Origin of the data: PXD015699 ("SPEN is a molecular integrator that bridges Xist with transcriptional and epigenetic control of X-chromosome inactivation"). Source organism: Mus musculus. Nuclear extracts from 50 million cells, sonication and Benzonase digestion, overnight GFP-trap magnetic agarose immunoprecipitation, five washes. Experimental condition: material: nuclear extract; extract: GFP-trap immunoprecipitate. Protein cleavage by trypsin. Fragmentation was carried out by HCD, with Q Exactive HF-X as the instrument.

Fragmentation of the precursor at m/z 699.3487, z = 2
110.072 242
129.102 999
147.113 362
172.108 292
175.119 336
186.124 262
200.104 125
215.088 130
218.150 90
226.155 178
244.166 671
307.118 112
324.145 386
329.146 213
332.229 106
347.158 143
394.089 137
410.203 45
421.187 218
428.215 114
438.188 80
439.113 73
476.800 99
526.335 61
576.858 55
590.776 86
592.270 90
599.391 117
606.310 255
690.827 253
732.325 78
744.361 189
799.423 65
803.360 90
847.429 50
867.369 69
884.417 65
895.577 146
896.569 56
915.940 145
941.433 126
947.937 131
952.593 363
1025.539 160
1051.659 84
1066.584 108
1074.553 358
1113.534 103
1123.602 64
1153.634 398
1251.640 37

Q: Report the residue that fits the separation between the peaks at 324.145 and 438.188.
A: Gap 114.043: asparagine (N), residue mass 114.043.

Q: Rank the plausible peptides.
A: WHNLSREEQAK
Estimated confidence: confident
Other candidates: none found

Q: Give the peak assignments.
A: {"147.113": "y1", "218.150": "y2", "847.429": "y7", "1074.553": "y9", "606.310": "y10 2+", "324.145": "b2", "438.188": "b3", "590.776": "b9 2+", "129.102": "y1-H2O", "329.146": "internal EQA", "110.072": "imm H"}
Likely interfering peptide: SSATVGPKAPAVGKK, 2+, precursor 699.41. Ions: y3 332.229, b4 347.158, y6 599.391, y9 895.577, y10 952.593, y11 1051.659, b12 1066.584, b13 1123.602